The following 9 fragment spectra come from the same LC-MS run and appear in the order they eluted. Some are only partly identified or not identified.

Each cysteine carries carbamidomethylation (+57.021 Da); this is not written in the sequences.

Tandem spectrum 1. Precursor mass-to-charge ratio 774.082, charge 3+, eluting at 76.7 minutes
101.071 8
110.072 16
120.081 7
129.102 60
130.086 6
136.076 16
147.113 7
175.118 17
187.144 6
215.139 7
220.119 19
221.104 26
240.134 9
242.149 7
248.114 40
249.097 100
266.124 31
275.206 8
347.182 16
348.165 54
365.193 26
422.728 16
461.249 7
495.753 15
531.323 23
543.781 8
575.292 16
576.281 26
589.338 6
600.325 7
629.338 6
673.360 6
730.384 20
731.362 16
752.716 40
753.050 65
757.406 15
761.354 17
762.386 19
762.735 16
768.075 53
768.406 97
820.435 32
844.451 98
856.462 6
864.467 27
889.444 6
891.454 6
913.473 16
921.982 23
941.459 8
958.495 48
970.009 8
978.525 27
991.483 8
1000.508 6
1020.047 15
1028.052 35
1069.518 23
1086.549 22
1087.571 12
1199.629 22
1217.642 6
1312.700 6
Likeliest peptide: QHVIDGEKTIIQNPTDQQKK - confident, 99%
Chemical formula: C99H166N30O34 | Protein's organism: Homo sapiens
Annotation: 147.113 y(1), 275.206 y(2), 531.323 y(4), 844.451 y(7), 422.728 y(7)^2, 958.495 y(8), 1086.549 y(9), 543.781 y(9)^2, 1199.629 y(10), 600.325 y(10)^2, 1312.700 y(11), 864.467 y(15)^2, 921.982 y(16)^2, 978.525 y(17)^2, 1028.052 y(18)^2, 266.124 b(2), 365.193 b(3), 1087.571 b(19)^2, 129.102 y(1)-18, 130.086 y(1)-17, 730.384 y(6)-17, 941.459 y(8)-17, 1069.518 y(9)-17, 913.473 y(16)-17^2, 970.009 y(17)-17^2, 248.114 b(2)-18, 249.097 b(2)-17, 347.182 b(3)-18, 348.165 b(3)-17, 461.249 b(4)-17, 575.292 b(5)-18, 576.281 b(5)-17, 761.354 b(7)-18, 889.444 b(8)-18, 991.483 b(9)-17, 495.753 b(9)-18^2, 1217.642 b(11)-17, 673.360 b(12)-17^2, 101.071 a(1), 768.075 parent-18^3, 768.406 parent-17^3, 187.144 internal TI-28, 215.139 internal TI, 242.149 internal IQ, 110.072 immonium H

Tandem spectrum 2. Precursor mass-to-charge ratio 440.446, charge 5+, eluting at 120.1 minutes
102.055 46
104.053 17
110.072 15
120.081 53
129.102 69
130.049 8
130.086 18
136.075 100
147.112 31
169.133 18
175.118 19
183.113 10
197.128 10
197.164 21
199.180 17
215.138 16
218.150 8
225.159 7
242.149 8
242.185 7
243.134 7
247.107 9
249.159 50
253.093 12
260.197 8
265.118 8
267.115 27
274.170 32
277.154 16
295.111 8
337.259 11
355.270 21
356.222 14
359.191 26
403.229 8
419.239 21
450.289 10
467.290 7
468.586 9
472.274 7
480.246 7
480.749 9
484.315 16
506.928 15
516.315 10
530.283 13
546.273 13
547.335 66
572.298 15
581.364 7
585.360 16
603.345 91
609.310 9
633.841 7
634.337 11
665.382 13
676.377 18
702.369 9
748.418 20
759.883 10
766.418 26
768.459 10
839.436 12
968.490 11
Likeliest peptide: KLLEPVDHGKIEYEPFRK - confident, 99%
Chemical formula: C102H160N26O28 | Protein's organism: Homo sapiens
Annotation: 147.112 y(1), 450.289 y(3), 547.335 y(4), 274.170 y(4)^2, 183.113 y(4)^3, 676.377 y(5), 839.436 y(6), 968.490 y(7), 633.841 y(10)^2, 702.369 y(11)^2, 468.586 y(11)^3, 759.883 y(12)^2, 506.928 y(12)^3, 572.298 y(14)^3, 242.185 b(2), 355.270 b(3), 484.315 b(4), 581.364 b(5), 129.102 y(1)-18, 130.086 y(1)-17, 225.159 b(2)-17, 337.259 b(3)-18, 169.133 b(3)-18^2, 467.290 b(4)-17, 197.128 internal PV, 215.138 internal LE-28, 243.134 internal LE, 253.093 internal DH, 102.055 immonium E, 110.072 immonium H, 120.081 immonium F, 136.075 immonium Y, 634.337 y(10)^2+i

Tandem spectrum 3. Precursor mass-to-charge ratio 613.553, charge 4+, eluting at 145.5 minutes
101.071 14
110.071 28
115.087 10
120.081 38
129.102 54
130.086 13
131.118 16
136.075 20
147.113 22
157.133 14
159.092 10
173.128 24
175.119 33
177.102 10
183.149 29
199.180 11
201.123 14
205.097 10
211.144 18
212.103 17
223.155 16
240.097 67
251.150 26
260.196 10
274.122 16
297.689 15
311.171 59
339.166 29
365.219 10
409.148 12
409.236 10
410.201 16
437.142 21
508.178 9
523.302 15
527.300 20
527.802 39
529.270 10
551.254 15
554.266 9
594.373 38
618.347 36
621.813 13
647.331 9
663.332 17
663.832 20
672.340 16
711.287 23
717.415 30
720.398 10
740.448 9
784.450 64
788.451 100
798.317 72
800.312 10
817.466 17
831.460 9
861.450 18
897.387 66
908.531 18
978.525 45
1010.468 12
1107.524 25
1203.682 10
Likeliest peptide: QKHSATTVFGANTPIVSCNFDR selected as M+1 - probable, 90%
Chemical formula: C105H164N32O34S | Protein's organism: Homo sapiens
Annotation: 175.119 y(1), 551.254 y(4), 711.287 y(5), 798.317 y(6), 897.387 y(7), 1010.468 y(8), 1107.524 y(9), 554.266 y(9)^2, 529.270 b(10)^2, 621.813 b(12)^2, 672.340 b(13)^2, 120.081 b(2)-18^2, 663.332 b(13)-18^2, 861.450 b(17)-18^2, 101.071 a(1), 110.071 immonium H, 663.832 b(13)-18^2+i

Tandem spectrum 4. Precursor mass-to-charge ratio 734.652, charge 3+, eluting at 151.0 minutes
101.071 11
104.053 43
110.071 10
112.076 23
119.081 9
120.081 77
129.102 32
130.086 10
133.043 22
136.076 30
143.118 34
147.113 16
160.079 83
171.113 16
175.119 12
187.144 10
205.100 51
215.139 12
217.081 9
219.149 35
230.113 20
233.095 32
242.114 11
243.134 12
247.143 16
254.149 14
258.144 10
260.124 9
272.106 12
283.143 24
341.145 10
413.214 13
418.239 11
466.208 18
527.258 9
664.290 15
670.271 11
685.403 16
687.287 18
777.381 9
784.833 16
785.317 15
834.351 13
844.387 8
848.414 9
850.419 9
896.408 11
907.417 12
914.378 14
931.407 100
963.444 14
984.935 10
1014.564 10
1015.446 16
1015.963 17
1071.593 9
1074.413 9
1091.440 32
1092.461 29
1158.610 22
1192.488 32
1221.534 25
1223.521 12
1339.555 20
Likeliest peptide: MTGTLETQFTCPFCNHEK selected as M+1 - probable, 90%
Chemical formula: C93H141N25O31S3 | Protein's organism: Homo sapiens
Annotation: 147.113 y(1), 413.214 y(3), 527.258 y(4), 687.287 y(5), 834.351 y(6), 931.407 y(7), 466.208 y(7)^2, 1091.440 y(8), 1192.488 y(9), 1339.555 y(10), 784.833 y(12)^2, 984.935 y(16)^2, 233.095 b(2), 129.102 y(1)-18, 130.086 y(1)-17, 258.144 y(2)-18, 914.378 y(7)-17, 1074.413 y(8)-17, 272.106 b(3)-18, 844.387 b(8)-18, 205.100 a(2), 187.144 internal TL-28, 215.139 internal TL, 230.113 internal TQ, 242.114 internal TGT-18, 243.134 internal LE, 260.124 internal TGT, 101.071 immonium Q, 104.053 immonium M, 110.071 immonium H, 120.081 immonium F, 133.043 immonium C(cam)

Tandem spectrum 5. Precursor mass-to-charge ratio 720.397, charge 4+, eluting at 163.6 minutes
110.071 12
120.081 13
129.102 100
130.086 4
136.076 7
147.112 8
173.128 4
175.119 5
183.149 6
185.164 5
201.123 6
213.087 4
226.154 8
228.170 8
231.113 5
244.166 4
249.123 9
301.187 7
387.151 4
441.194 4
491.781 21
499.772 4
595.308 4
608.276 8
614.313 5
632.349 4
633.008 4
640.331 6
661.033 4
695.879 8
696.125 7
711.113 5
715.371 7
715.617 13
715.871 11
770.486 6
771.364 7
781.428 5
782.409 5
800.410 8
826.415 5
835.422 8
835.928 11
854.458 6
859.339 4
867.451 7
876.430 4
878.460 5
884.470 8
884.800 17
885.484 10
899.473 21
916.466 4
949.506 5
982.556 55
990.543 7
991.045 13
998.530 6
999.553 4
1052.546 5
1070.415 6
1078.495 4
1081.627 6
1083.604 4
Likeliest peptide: VKGDVDVSVPKVEGEMKVPDVEIKGPK - probable, 90%
Chemical formula: C127H216N32O41S | Protein's organism: Homo sapiens
Annotation: 147.112 y(1), 244.166 y(2), 301.187 y(3), 982.556 y(9), 491.781 y(9)^2, 1081.627 y(10), 990.543 y(18)^2, 1083.604 y(20)^2, 884.470 y(25)^3, 228.170 b(2), 614.313 b(6), 800.410 b(8), 899.473 b(9), 835.422 b(16)^2, 633.008 b(18)^3, 129.102 y(1)-18, 130.086 y(1)-17, 226.154 y(2)-18, 782.409 b(8)-18, 826.415 b(16)-18^2, 387.151 internal GDVD, 441.194 internal PDVE, 640.331 internal PKVEGE, 835.928 b(16)^2+i, 884.800 y(25)^3+i, 991.045 y(18)^2+i

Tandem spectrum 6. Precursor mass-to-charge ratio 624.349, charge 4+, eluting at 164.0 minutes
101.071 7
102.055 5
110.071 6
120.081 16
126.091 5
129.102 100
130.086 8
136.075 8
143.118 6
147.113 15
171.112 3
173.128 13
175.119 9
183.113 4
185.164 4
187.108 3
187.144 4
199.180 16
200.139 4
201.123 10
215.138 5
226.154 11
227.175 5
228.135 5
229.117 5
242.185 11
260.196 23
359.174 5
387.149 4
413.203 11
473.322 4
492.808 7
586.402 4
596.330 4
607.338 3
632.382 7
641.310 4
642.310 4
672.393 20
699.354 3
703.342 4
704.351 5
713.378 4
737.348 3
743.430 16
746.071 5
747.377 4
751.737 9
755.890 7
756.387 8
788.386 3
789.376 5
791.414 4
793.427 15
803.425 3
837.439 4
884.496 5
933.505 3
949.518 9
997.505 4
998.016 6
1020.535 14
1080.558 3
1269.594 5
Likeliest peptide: LKGDVDVSGPKLEGDIKAPSLDIK - probable, 90%
Chemical formula: C110H188N28O37 | Protein's organism: Homo sapiens
Annotation: 147.113 y(1), 260.196 y(2), 672.393 y(6), 743.430 y(7), 492.808 y(9)^2, 884.496 y(17)^2, 751.737 y(22)^3, 242.185 b(2), 755.890 b(15)^2, 129.102 y(1)-18, 130.086 y(1)-17, 747.377 b(15)-17^2, 803.425 b(16)-18^2, 387.149 internal GDVD, 413.203 internal PSLD, 102.055 immonium E, 756.387 b(15)^2+i

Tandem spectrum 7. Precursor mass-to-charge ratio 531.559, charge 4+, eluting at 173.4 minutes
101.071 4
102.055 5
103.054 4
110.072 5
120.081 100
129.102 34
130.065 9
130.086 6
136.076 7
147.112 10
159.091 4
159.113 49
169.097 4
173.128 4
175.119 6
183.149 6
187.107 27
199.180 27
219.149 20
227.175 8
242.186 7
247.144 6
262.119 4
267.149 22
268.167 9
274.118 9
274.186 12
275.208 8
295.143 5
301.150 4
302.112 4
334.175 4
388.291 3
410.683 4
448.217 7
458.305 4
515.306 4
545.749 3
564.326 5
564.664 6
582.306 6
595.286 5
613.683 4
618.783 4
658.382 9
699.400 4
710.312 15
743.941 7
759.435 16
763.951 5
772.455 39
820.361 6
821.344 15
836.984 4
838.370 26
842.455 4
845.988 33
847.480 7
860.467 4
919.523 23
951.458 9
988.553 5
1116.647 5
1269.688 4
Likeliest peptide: VSVFFGGLSIKKDEEVLKK - confident, 99%
Chemical formula: C99H163N23O28 | Protein's organism: Homo sapiens
Annotation: 147.112 y(1), 275.208 y(2), 388.291 y(3), 860.467 y(7), 743.941 y(13)^2, 772.455 y(14)^2, 515.306 y(14)^3, 845.988 y(15)^2, 564.326 y(15)^3, 919.523 y(16)^2, 187.107 b(2), 129.102 y(1)-18, 130.086 y(1)-17, 842.455 y(7)-18, 836.984 y(15)-18^2, 169.097 b(2)-18, 268.167 b(3)-18, 159.113 a(2), 219.149 internal VF-28, 242.186 internal IK, 247.144 internal VF, 262.119 internal FGG, 267.149 internal FF-28, 295.143 internal FF, 334.175 internal SVF, 102.055 immonium E, 120.081 immonium F, 564.664 y(15)^3+i

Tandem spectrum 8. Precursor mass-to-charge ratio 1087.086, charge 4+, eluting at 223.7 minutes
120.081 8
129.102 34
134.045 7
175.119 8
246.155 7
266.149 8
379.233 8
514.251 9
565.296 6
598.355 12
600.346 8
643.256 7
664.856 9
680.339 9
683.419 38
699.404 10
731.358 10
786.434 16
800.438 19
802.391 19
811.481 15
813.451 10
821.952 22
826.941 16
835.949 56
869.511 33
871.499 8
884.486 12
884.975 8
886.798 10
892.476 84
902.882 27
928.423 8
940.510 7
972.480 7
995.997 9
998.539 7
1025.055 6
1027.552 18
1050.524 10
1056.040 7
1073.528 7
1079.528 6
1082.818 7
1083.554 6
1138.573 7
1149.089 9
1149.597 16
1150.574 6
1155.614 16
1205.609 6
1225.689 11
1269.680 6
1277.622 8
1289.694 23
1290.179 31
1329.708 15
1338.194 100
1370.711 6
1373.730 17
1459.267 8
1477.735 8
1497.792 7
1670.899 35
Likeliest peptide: KINELTGIKESDTGLAPPALWDLAADKQTLQSEQPLQVAR - probable, 90%
Chemical formula: C191H314N52O63 | Protein's organism: Homo sapiens
Annotation: 175.119 y(1), 246.155 y(2), 683.419 y(6), 811.481 y(7), 940.510 y(8), 1027.552 y(9), 1155.614 y(10), 1497.792 y(13), 813.451 y(14)^2, 998.539 y(18)^2, 1056.040 y(19)^2, 1149.089 y(20)^2, 1289.694 y(23)^2, 1338.194 y(24)^2, 892.476 y(24)^3, 1373.730 y(25)^2, 598.355 b(5), 699.404 b(6), 869.511 b(8), 664.856 b(12)^2, 800.438 b(15)^2, 1670.899 b(16), 835.949 b(16)^2, 884.486 b(17)^2, 1025.055 b(20)^2, 1138.573 y(10)-17, 1329.708 y(24)-17^2, 826.941 b(16)-18^2, 1082.818 parent-17^4, 266.149 internal APP, 379.233 internal LAPP, 680.339 internal PPALWD, 1149.597 y(20)^2+i

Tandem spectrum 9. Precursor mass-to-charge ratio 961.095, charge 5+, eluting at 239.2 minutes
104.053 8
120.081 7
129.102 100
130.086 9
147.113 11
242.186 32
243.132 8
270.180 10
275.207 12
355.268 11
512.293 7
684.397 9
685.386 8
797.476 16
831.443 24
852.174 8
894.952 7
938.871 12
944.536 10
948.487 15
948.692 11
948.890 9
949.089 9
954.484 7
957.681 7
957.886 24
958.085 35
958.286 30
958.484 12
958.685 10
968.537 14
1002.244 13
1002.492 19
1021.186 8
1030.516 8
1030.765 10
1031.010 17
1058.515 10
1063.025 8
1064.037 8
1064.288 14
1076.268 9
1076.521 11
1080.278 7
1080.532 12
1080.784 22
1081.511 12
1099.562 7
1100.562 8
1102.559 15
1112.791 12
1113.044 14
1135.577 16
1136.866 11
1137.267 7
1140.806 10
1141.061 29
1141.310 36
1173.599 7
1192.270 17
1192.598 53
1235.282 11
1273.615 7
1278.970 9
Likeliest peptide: LKLEAELGNMQGLVEDFKNKYEDEINKRTEM[+15.9949]ENEFVLIKK - likely, 70%; else LKLEAELGNM[+15.9949]QGLVEDFKNKYEDEINKRTEMENEFVLIKK - unlikely, 20%
Protein's organism: Homo sapiens
Annotation under the best match: 147.113 y(1), 275.207 y(2), 1021.186 y(24)^3, 1135.577 y(27)^3, 1192.270 y(29)^3, 242.186 b(2), 355.268 b(3), 684.397 b(6), 797.476 b(7), 968.537 b(9), 1102.559 b(28)^3, 129.102 y(1)-18, 130.086 y(1)-17, 957.681 parent-17^5, 270.180 internal GLV, 104.053 immonium M, 120.081 immonium F, 957.886 parent-17^5+i, 958.085 parent-17^5+2i, 958.286 parent-17^5+3i, 1192.598 y(29)^3+i

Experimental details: The sample material stems from Homo sapiens. The enzyme used for digestion was trypsin. Fragmented by HCD.